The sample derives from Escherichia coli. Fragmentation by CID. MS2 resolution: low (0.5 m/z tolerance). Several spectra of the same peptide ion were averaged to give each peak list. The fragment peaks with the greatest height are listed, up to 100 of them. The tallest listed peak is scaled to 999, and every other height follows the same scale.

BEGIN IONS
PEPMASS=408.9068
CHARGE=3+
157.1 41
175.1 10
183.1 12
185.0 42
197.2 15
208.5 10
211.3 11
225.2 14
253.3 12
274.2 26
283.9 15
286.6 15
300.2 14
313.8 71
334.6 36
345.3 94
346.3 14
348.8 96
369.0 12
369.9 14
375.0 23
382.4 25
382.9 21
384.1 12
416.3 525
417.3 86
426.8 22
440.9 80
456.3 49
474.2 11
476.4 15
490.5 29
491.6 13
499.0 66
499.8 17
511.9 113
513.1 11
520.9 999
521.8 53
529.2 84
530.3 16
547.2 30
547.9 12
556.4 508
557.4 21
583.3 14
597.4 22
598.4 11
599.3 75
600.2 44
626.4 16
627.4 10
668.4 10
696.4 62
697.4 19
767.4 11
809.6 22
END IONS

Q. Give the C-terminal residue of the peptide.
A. Arginine [R].

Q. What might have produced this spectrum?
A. LAEREPIAAVR (99%)

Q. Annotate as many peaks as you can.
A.
y(2): 274.2
y(3): 345.3
y(4): 416.3
y(5): 529.2
y(6)^2: 313.8
y(8)^2: 456.3
y(9)^2: 520.9
y(10)^2: 556.4
b(2): 185.0
b(5): 599.3
b(6): 696.4
b(6)^2: 348.8
b(7): 809.6
b(8)^2: 440.9
y(9)-18^2: 511.9
y(4) iso1: 417.3
y(5) iso1: 530.3
b(6) iso1: 697.4

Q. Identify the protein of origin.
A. ATP-dependent DNA helicase Rep (rep, P09980), residues 466 to 476.